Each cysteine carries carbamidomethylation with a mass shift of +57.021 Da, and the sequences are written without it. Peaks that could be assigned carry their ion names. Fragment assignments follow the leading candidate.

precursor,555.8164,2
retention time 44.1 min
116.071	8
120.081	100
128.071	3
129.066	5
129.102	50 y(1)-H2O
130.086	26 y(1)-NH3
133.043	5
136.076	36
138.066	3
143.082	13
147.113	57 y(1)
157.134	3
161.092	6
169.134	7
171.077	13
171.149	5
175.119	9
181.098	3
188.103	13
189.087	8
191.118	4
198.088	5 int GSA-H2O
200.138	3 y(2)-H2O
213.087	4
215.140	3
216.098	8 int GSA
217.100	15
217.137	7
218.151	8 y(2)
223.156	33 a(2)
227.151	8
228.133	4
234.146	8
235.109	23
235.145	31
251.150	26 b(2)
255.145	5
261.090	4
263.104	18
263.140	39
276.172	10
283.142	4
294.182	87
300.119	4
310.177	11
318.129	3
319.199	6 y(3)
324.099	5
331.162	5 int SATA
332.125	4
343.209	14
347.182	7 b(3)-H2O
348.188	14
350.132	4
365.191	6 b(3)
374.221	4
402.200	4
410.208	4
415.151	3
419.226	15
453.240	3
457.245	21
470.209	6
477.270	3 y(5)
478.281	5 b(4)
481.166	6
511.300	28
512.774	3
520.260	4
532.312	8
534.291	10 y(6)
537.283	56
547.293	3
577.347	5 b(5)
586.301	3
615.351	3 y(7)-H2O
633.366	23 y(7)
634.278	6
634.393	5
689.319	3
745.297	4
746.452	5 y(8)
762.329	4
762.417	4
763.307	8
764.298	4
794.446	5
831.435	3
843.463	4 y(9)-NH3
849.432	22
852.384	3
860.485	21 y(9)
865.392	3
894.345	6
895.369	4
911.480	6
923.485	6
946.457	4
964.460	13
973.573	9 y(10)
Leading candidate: HLNLVGSATAK 99%
Mods: none
Precursor mass error: -1.0 ppm
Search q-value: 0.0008
Termini: one end was not made by the enzyme
Residues whose order the peaks leave open: S7-A8

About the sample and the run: The sample under study is from Bombyx mori. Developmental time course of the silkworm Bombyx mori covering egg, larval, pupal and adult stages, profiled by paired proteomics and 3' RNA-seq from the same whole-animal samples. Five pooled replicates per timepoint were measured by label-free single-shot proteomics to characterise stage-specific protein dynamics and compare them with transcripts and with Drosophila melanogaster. Conditions of this sample: material: whole animal; time: egg, freshly laid (white); stage: egg. Proteins were subjected to digestion with trypsin. Setup: Orbitrap Exploris 480, HCD.